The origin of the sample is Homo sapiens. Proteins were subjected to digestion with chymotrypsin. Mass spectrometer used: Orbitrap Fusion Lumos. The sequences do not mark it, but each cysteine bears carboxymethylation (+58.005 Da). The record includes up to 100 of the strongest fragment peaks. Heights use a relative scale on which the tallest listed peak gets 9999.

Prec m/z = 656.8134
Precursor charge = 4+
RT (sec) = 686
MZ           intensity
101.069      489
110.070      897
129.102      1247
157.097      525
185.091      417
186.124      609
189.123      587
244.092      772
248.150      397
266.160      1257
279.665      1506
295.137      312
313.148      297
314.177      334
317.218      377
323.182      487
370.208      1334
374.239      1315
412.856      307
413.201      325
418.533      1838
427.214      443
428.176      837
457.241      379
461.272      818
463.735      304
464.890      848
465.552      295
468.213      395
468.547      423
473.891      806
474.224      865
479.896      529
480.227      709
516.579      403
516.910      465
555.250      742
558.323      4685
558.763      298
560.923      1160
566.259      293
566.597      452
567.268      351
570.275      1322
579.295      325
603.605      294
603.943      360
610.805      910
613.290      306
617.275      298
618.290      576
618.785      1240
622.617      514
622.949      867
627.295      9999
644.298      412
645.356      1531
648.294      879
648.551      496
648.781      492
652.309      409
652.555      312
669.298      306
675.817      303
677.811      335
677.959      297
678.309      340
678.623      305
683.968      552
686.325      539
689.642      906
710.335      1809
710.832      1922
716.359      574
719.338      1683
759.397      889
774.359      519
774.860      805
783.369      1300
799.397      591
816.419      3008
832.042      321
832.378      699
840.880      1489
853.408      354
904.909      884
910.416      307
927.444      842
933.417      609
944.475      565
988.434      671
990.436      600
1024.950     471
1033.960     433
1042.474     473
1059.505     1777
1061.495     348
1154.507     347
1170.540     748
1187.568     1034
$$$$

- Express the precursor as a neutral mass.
  2623.224 Da. Working: subtract the proton mass 1.00728 from the m/z, then multiply by 4.

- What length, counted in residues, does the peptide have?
  The peptide has 26 residues.

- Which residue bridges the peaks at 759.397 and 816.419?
  The difference is 57.022, which corresponds to glycine (G), residue mass 57.021.

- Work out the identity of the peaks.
  - 189.123: y(2)
- 317.218: y(3)
- 374.239: y(4)
- 461.272: y(5)
- 558.323: y(6)
- 279.665: y(6) 2+
- 645.356: y(7)
- 759.397: y(8)
- 816.419: y(9)
- 944.475: y(10)
- 1059.505: y(11)
- 1187.568: y(12)
- 686.325: y(14) 2+
- 266.160: b(2)
- 323.182: b(3)
- 579.295: b(6)
- 716.359: b(7)
- 853.408: b(8)
- 427.214: b(8) 2+
- 570.275: b(11) 2+
- 627.295: b(12) 2+
- 418.533: b(12) 3+
- 675.817: b(13) 2+
- 719.338: b(14) 2+
- 479.896: b(14) 3+
- 783.369: b(15) 2+
- 840.880: b(16) 2+
- 560.923: b(16) 3+
- 904.909: b(17) 2+
- 603.605: b(17) 3+
- 933.417: b(18) 2+
- 622.617: b(18) 3+
- 990.436: b(19) 2+
- 1033.960: b(20) 2+
- 689.642: b(20) 3+
- 1154.507: b(23) 2+
- 314.177: y(7)-H2O 2+
- 799.397: y(9)-NH3
- 927.444: y(10)-NH3
- 463.735: y(10)-H2O 2+
- 1042.474: y(11)-NH3
- 1170.540: y(12)-NH3
- 677.811: y(14)-NH3 2+
- 248.150: b(2)-H2O
- 618.290: b(12)-H2O 2+
- 618.785: b(12)-NH3 2+
- 710.335: b(14)-H2O 2+
- 710.832: b(14)-NH3 2+
- 774.359: b(15)-H2O 2+
- 774.860: b(15)-NH3 2+
- 1024.950: b(20)-H2O 2+
- 652.309: parent-H2O 4+
- 652.555: parent-NH3 4+
- 157.097: internal-PS-CO
- 185.091: internal-PS
- 186.124: internal-KG
- 244.092: internal-QD
- 295.137: internal-PSQ-H2O
- 313.148: internal-PSQ
- 370.208: internal-PSGK
- 428.176: internal-PSQD
- 101.069: immonium Q
- 110.070: immonium H
- 480.227: b(14) 3+ isotope
- 603.943: b(17) 3+ isotope
- 622.949: b(18) 3+ isotope
- 678.309: y(14)-NH3 2+ isotope

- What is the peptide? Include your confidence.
  HKGGQAHHGTQNPSQDQGNSPSGKGL (firm)

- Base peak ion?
  For m/z 627.295, the assignment is b(12) 2+: the first 12 residues (HKGGQAHHGTQN), charge 2+.

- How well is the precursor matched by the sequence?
  By calculation the m/z is 656.8132, which means an error of +0.3 ppm.

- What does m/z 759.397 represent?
  At m/z 759.397: y(8), corresponding to the last 8 residues (NSPSGKGL), charge 1+.

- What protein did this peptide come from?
  Semenogelin-2 (SEMG2, Q02383), residues 130 to 155.